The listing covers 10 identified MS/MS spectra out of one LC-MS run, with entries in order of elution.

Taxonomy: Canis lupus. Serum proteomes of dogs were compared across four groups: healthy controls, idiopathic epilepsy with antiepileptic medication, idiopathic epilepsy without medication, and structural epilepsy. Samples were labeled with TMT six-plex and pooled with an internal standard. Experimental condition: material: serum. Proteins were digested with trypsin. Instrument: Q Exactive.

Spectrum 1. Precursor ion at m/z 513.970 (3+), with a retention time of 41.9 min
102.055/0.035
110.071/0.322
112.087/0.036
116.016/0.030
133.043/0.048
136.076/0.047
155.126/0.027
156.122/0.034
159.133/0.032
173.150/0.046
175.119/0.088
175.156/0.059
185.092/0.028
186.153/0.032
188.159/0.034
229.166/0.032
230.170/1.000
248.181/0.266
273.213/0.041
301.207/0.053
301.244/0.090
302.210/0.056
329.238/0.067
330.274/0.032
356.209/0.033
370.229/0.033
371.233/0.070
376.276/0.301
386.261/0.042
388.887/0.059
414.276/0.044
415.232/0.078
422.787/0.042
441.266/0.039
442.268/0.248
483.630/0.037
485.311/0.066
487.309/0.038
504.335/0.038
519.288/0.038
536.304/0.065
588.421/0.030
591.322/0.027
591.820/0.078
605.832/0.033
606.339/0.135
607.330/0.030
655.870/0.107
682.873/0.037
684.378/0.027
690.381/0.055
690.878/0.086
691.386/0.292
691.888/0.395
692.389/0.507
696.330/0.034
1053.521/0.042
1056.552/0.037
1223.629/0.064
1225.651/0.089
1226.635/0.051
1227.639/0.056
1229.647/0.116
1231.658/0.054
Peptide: [+229.1629]-VGTK[+229.1629]C[+57.0215]C[+57.0215]K[+229.1629]
Estimated confidence: 0.90
Chemical formula: C57[13C]12H121N14[15N]3O17S2; Calculated mass: 1538.8881 Da; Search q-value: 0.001; Taxon: Canis lupus
Fragment annotation: intact tag 230.170; y1 376.276; y6++ 606.339; a1 301.244; b1 329.238; y2 536.304; Imm-C(cam) 133.043; b4-NH3++ 414.276; b2 386.261; b4++ 422.787; y2-NH3 519.288; b3 487.309; y3 696.330

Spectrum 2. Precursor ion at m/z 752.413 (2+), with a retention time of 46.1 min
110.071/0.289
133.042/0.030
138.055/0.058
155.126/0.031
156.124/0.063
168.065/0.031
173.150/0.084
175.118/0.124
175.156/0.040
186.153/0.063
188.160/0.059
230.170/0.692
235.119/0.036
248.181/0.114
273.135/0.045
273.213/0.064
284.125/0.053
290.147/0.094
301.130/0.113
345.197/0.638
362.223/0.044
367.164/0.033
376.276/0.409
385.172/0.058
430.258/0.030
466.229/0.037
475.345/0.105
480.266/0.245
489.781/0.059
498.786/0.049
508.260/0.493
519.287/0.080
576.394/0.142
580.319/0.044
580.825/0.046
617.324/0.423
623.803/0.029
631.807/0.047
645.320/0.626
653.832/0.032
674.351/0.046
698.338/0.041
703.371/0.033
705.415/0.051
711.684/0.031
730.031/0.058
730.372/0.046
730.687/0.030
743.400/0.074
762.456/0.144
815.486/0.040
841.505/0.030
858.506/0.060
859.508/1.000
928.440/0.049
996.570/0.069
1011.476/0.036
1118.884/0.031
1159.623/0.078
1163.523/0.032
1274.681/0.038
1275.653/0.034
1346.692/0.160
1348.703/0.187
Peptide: [+229.1629]-DYHPGETVK[+229.1629]
Estimated confidence: 0.99
Chemical formula: C62[13C]8H108N14[15N]2O20; Calculated mass: 1502.8135 Da; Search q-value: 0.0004
Fragment annotation: y6 859.508; intact tag 230.170; b1 345.197; b3 645.320; b2 508.260; a3 617.324; y1 376.276; Imm-H 110.071; a2 480.266; y5 762.456; y3 576.394; internal YH 301.130; y2 475.345; y8 1159.623; y7 996.570; y7-H2O++ 489.781; internal PGET 385.172; internal PGE 284.125; b6 928.440; y7++ 498.786; y8++ M+1 580.825; internal YH-CO 273.135; y8++ 580.319; internal HP 235.119; b7-H2O 1011.476; y6++ 430.258; y6-H2O 841.505

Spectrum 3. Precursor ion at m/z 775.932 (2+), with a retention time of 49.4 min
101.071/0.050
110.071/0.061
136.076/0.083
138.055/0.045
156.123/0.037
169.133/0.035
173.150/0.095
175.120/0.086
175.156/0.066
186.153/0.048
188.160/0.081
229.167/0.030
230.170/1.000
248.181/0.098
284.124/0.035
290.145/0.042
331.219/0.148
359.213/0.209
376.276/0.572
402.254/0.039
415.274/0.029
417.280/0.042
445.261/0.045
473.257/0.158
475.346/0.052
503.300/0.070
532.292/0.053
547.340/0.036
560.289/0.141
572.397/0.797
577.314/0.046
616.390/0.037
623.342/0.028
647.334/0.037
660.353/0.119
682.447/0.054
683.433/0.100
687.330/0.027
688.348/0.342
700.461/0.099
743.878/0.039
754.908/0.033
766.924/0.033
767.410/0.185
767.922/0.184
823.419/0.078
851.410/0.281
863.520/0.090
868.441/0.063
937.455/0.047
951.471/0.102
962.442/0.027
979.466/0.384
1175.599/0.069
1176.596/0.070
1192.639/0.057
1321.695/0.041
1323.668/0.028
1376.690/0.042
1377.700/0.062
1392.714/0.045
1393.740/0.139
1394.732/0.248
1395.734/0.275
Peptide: [+229.1629]-ENSQYQPVK[+229.1629]
Estimated confidence: 0.99
Chemical formula: C63[13C]8H113N15[15N]2O21; Calculated mass: 1549.8506 Da; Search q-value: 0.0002
Fragment annotation: intact tag 230.170; y3 572.397; y1 376.276; b6 979.466; b4 688.348; b5 851.410; b1 359.213; b2 473.257; a1 331.219; b3 560.289; a4 660.353; a6 951.471; y4-NH3 683.433; y4 700.461; y5 863.520; Imm-Y 136.076; a5 823.419; b8 M+1 1176.596; b8 1175.599; y4-H2O 682.447; a3 532.292; y2 475.346; Imm-Q 101.071; a2 445.261; p-H2O++ 766.924; b6-NH3 962.442

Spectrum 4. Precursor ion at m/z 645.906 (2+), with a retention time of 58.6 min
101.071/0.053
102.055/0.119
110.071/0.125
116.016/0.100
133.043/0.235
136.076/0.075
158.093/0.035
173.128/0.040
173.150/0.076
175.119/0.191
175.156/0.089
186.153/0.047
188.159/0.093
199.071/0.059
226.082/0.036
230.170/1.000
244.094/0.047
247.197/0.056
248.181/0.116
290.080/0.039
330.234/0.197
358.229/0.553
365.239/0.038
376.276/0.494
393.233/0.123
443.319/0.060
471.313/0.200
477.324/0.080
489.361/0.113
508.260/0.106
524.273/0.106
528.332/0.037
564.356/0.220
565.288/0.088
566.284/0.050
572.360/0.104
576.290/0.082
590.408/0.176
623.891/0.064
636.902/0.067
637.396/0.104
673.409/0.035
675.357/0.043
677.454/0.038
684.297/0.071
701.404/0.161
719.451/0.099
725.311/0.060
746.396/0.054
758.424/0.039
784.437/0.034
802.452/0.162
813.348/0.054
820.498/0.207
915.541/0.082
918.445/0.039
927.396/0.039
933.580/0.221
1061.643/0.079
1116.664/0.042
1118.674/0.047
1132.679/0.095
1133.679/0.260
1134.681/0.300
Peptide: [+229.1629]-QLTETIK[+229.1629]
Estimated confidence: 0.99
Chemical formula: C52[13C]8H105N11[15N]2O17; Calculated mass: 1289.7960 Da; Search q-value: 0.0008
Fragment annotation: intact tag 230.170; b1 358.229; y1 376.276; y6 933.580; y5 820.498; b2 471.313; a1 330.234; y3 590.408; b5 802.452; b4 701.404; Imm-E 102.055; y2 489.361; p-NH3++ 637.396; b3 572.360; y4 719.451; b6 915.541; p-H2O++ 636.902; a2 443.319; Imm-Q 101.071; a4 673.409; b5-H2O 784.437

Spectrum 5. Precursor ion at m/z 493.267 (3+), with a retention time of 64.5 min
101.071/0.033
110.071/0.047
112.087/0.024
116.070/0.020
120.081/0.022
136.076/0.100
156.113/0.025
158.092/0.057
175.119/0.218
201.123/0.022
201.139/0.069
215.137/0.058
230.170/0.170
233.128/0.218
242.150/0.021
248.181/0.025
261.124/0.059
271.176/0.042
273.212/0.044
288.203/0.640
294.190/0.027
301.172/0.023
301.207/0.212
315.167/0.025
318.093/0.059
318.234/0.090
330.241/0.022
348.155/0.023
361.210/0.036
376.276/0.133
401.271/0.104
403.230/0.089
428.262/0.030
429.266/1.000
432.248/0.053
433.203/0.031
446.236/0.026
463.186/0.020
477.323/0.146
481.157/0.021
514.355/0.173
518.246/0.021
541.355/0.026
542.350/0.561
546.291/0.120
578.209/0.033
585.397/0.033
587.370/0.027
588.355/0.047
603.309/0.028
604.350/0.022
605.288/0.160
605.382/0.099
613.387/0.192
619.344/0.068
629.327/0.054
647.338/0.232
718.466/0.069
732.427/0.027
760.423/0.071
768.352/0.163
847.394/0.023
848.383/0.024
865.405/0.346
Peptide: [+229.1629]-AQLAPYSDDLR
Estimated confidence: 0.99
Chemical formula: C62[13C]4H105N16[15N]O21; Calculated mass: 1476.7775 Da; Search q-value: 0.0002; Taxon: Canis lupus
Fragment annotation: b2 429.266; y2 288.203; b3 542.350; y7 865.405; internal PY-CO 233.128; y1 175.119; b1 301.207; b4 613.387; a3 514.355; intact tag 230.170; y6 768.352; y5 605.288; a2 401.271; Imm-Y 136.076; y3 403.230; internal SDD 318.093; internal PY 261.124; y1-NH3 158.092; a1 273.212; y2-NH3 271.176; Imm-Q 101.071; internal PYSDD 578.209; y7++ 433.203; y7-NH3 848.383; Imm-R-NH3 112.087; y7-H2O 847.394; internal PYS 348.155; internal YSDD 481.157; internal QL 242.150
Another precursor seems to contribute: [+229.1629]-MANTIIQTK[+229.1629] (3+, m/z 493.30): y1 376.276; b2 432.248; y2 477.323; b3 546.291; y3 605.382; b4 647.338; y4 718.466; b5 760.423

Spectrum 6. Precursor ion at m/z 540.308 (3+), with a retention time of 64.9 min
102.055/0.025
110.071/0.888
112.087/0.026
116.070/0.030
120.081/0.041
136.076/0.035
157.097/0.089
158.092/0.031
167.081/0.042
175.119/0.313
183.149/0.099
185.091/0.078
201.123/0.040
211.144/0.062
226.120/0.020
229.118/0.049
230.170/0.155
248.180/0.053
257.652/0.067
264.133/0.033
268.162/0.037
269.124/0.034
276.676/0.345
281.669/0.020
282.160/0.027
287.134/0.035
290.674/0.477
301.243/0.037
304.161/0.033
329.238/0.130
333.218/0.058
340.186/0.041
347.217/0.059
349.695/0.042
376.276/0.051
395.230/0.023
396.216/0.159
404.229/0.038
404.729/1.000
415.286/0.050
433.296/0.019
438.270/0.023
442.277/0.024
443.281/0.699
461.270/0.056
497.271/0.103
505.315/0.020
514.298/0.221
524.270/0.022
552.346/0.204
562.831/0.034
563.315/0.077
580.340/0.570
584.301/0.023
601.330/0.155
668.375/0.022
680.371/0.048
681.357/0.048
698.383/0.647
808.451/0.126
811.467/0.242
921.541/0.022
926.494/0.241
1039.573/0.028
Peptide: [+229.1629]-VNHIDLPSPIER
Estimated confidence: 0.99
Chemical formula: C69[13C]4H120N19[15N]O21; Calculated mass: 1617.9041 Da; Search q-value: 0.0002
Fragment annotation: b5++ 404.729; Imm-H 110.071; b2 443.281; y6 698.383; b3 580.340; b3++ 290.674; y1 175.119; y7 811.467; y8 926.494; y4 514.298; a3 552.346; b5-NH3++ 396.216; y5 601.330; intact tag 230.170; b1 329.238; b5 808.451; y4-NH3 497.271; internal LP-CO 183.149; internal PS-CO 157.097; internal PS 185.091; b3-NH3 563.315; y4++ 257.652; internal LP 211.144; b4++ 347.217; b6++ 461.270; a2 415.286; internal ID 229.118; y6-NH3 681.357; y6-H2O 680.371; y6++ 349.695; internal PS-H2O 167.081; internal PIE 340.186; internal ID-CO 201.123; a1 301.243; y2-NH3 287.134; y2 304.161; y1-NH3 158.092; y9 1039.573; b3-NH3++ 282.160; Imm-R-NH3 112.087; Imm-E 102.055; y5-NH3 584.301; internal LPSP 395.230; internal PSPIE 524.270; b6 921.541; b3-H2O++ 281.669

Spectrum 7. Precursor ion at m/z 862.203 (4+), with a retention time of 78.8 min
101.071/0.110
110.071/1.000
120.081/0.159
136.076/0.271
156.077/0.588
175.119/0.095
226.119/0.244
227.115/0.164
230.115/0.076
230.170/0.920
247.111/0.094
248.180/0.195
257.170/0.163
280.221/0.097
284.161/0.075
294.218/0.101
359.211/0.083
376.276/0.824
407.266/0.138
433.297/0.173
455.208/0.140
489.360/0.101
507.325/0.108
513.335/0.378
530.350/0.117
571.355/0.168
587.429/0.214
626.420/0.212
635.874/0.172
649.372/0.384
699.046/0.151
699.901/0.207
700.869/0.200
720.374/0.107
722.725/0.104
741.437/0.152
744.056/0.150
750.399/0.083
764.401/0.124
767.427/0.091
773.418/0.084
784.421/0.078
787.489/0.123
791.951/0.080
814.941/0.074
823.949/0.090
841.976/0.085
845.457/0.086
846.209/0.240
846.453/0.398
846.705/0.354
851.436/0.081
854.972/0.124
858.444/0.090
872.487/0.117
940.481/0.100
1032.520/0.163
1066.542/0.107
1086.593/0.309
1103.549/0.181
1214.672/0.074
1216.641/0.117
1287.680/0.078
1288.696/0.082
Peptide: [+229.1629]-K[+229.1629]PEVTQEQM[+15.9949]TVFHEALAC[+57.0215]MDLHK[+229.1629]
Estimated confidence: 0.99
Chemical formula: C142[13C]12H248N35[15N]3O44S3; Calculated mass: 3444.7812 Da; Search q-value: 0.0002
Fragment annotation: Imm-H 110.071; intact tag 230.170; y1 376.276; p-CH4SO++++ M+1 846.453; y2 513.335; p-CH4SO++++ M+2 846.705; p-CH4SO++++ 846.209; b1 587.429; y3 626.420; b8++ 699.901; y7 1103.549; b7++ 635.874; b6++ 571.355; y2++ 257.170; y6 1032.520; Imm-F 120.081; y4 741.437; b15+++ 744.056; b3++ 407.266; y8 1216.641; y5 872.487; Imm-Q 101.071; b5++ 507.325; b14+++ 720.374; b1++ 294.218; b10++ 823.949; b9++ 773.418; y9 1287.680; internal TQ 230.115; b10-H2O++ 814.941

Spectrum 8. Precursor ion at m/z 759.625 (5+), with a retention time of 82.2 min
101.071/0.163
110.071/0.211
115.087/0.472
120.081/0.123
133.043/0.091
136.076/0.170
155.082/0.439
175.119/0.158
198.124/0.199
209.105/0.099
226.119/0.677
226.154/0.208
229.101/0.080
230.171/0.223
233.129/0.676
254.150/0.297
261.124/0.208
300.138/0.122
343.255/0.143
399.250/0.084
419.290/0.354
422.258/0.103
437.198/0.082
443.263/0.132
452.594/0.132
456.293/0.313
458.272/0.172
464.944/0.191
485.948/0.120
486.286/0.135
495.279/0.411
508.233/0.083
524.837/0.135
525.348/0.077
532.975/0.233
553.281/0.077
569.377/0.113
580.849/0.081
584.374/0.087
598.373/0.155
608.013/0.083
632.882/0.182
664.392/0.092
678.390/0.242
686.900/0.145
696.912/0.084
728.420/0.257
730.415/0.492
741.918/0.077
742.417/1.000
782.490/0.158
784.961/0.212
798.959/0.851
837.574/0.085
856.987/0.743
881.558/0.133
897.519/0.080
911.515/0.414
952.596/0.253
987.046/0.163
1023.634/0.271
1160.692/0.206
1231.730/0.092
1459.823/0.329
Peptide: [+229.1629]-IHK[+229.1629]PNFC[+57.0215]QLPQPYPGVPMAHAAVNVLPLAR
Estimated confidence: 0.99
Chemical formula: C169[13C]8H279N45[15N]2O41S2; Calculated mass: 3793.0842 Da; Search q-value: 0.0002; Taxon: Canis lupus
Fragment annotation: b8++ 742.417; b9++ 798.959; y17++ 856.987; internal PQ 226.119; internal PY-CO 233.129; y14++ 730.415; internal PG 155.082; b11++ 911.515; b8+++ 495.279; b3++ 419.290; y14 1459.823; y4 456.293; internal PGV 254.150; y10 1023.634; y9 952.596; b7++ 678.390; b9+++ 532.975; intact tag 230.171; Imm-H 110.071; internal PY 261.124; y11 1160.692; internal PQ-CO 198.124; Imm-Y 136.076; y19++ 987.046; Imm-Q 101.071; y7 782.490; y1 175.119; b6++ 598.373; b1 343.255; b5++ 524.837; y8 881.558; b7+++ 452.594; Imm-F 120.081; internal PMA 300.138; y5 569.377; internal AH 209.105; y12 1231.730; Imm-C(cam) 133.043; b3 837.574; b6+++ 399.250; internal PMAHA 508.233; b11+++ 608.013; internal PMAH 437.198; y11++ 580.849; internal PM 229.101; internal PGVPMA 553.281

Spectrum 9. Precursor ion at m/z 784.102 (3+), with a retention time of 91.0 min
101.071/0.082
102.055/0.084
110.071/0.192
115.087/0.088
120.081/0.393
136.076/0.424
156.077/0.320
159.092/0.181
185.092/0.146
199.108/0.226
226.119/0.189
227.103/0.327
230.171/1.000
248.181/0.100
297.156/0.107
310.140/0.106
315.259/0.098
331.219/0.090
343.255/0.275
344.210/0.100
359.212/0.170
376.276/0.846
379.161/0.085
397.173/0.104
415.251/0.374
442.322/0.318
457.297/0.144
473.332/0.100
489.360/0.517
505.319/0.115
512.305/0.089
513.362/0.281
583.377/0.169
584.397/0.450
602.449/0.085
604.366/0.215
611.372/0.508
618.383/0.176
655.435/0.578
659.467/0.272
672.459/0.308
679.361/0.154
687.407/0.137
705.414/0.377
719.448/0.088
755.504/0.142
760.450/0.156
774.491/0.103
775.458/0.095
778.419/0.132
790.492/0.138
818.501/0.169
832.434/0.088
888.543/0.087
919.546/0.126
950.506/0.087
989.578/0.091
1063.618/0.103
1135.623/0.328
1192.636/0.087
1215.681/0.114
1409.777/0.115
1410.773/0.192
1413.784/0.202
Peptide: [+229.1629]-GGLFTITTDPETNDGLLK[+229.1629]
Estimated confidence: 0.99
Chemical formula: C99[13C]8H174N22[15N]2O34; Calculated mass: 2349.2833 Da; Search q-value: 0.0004; Taxon: Canis lupus
Fragment annotation: intact tag 230.171; y1 376.276; y2 489.360; Imm-F 120.081; b5 705.414; b9 1135.623; y4 659.467; b4 604.366; b6 818.501; b3 457.297; b5-H2O 687.407; b7 919.546; y9 1215.681; y5 774.491; b2 344.210; y7 989.578; y6 888.543; y3 602.449; Imm-E 102.055

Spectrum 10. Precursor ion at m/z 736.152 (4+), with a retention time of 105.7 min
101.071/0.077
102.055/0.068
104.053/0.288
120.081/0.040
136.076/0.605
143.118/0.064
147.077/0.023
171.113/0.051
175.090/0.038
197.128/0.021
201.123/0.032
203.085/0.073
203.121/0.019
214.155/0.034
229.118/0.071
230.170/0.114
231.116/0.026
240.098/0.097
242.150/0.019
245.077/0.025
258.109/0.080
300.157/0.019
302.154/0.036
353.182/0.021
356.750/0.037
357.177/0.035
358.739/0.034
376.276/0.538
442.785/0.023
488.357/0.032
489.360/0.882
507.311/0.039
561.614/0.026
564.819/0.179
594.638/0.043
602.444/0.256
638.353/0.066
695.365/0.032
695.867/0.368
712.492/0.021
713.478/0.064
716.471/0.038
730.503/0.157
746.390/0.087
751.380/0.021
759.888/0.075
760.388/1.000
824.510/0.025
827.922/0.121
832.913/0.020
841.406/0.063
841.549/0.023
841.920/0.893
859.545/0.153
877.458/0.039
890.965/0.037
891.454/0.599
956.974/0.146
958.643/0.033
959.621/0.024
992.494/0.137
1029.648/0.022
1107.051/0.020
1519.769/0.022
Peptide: [+229.1629]-K[+229.1629]EPAEDFDEYVMAVEQIIK[+229.1629]
Estimated confidence: 0.99
Chemical formula: C125[13C]12H216N25[15N]3O40S; Calculated mass: 2940.5763 Da; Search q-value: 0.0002; Taxon: Canis lupus
Fragment annotation: b9++ 760.388; b10++ 841.920; y2 489.360; Imm-Y 136.076; b11++ 891.454; y1 376.276; b8++ 695.867; Imm-M 104.053; y3 602.444; b6++ 564.819; y4 730.503; y5 859.545; b12++ 956.974; b13++ 992.494; intact tag 230.170; internal EQ-H2O 240.098; internal EQ 258.109; Imm-Q 101.071; internal MA 203.085; internal VE 229.118; Imm-E 102.055; b7++ 638.353; y4-NH3 713.478; internal AV-CO 143.118; internal AV 171.113; Imm-F 120.081; b5++ 507.311; internal MA-CO 175.090; b2 716.471; internal VMA 302.154; internal VEQ 357.177; b2++ 358.739; internal QI-CO 214.155; internal VE-CO 201.123; internal VM 231.116; internal ED 245.077; b4++ 442.785; y7 1029.648; b9 1519.769; b9-H2O++ 751.380; y4-H2O 712.492; b10-H2O++ 832.913; internal VM-CO 203.121; internal QI 242.150; internal AVE 300.157